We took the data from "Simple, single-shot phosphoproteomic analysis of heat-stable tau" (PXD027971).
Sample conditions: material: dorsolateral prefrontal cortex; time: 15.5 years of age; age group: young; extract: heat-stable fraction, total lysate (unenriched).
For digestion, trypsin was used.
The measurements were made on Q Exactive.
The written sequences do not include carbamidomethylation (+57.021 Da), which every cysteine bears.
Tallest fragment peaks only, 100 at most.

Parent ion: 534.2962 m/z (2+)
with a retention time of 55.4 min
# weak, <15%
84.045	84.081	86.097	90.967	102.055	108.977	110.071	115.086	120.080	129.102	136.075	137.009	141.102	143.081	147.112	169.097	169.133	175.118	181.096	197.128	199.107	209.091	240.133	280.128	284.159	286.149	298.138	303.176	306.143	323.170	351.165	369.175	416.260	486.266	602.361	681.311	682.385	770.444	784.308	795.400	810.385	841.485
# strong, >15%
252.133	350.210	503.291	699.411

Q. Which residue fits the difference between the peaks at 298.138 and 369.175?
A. It works out to 71.037, which fits alanine (A) (residue mass 71.037).

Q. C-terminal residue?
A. R (arginine).

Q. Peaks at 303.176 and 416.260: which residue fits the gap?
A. They sit 113.084 apart, and that matches leucine or isoleucine (L/I) (residue mass 113.084).

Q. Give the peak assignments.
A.
m/z 84.05: E-H2O immonium
m/z 86.10: L/I immonium
m/z 102.06: a1
m/z 115.09: int. AA-CO
m/z 141.10: int. PA-CO
m/z 143.08: int. AA
m/z 169.10: int. PA
m/z 169.13: int. PV-CO
m/z 175.12: y1
m/z 197.13: int. PV
m/z 199.11: a2
m/z 209.09: b2-H2O
m/z 240.13: int. PAA
m/z 280.13: b3-H2O
m/z 284.16: int. PVS
m/z 286.15: y2-NH3
m/z 298.14: b3
m/z 303.18: y2
m/z 350.21: y6(2+)
m/z 351.17: b4-H2O
m/z 369.18: b4
m/z 416.26: y3
m/z 486.27: y4-NH3
m/z 503.29: y4
m/z 602.36: y5
m/z 682.39: y6-NH3
m/z 699.41: y6
m/z 770.44: y7
m/z 841.49: y8

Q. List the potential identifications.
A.
1. EPAAPVSIQR [high, 99%]

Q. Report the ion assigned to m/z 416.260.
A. Ion: y3. m/z: 416.260. Corresponds to the last 3 residues (IQR), charge 1+.

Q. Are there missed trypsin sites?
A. No.

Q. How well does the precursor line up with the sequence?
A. m/z calculated: 534.2958. Resulting error: +0.7 ppm.